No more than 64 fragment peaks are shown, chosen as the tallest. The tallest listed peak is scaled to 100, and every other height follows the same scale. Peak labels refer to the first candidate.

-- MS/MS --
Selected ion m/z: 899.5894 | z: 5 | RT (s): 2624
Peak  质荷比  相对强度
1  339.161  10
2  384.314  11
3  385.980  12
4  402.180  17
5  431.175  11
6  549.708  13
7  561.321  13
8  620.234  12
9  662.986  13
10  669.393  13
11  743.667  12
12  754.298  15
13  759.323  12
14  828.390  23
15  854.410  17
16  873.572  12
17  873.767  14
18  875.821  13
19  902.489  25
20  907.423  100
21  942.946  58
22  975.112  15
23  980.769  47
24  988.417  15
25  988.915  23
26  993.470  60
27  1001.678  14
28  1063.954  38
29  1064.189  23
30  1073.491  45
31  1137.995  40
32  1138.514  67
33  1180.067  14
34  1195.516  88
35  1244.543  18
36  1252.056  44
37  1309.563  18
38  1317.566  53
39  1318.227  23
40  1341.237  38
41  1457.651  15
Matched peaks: y7 (902.489), y13++ (828.390), y15++ +GT (907.423), y16++ +A (942.946), y17++ +T (993.470), y18++ +C(cam) (1073.491), y19++ +E (1137.995), y20++ +D (1195.516), y21++ +I (1252.056), y22++ +D (1309.563), b3 +IQC(cam) (402.180)
Sequence: IQC(cam)AAGYEQSEHNVC(cam)QDIDEC(cam)TAGTHNC(cam)RADQVC(cam)INLR at M+1
Probability: 0.80
Runners-up: another sequence or form (confidence 0.20)

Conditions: The biological material was derived from Homo sapiens. The sample: material: urine; method: MStern blot, Q Exactive, 75 min gradient, DDA. Peptides were produced with trypsin as the protease. For these spectra the fragmentation method was HCD.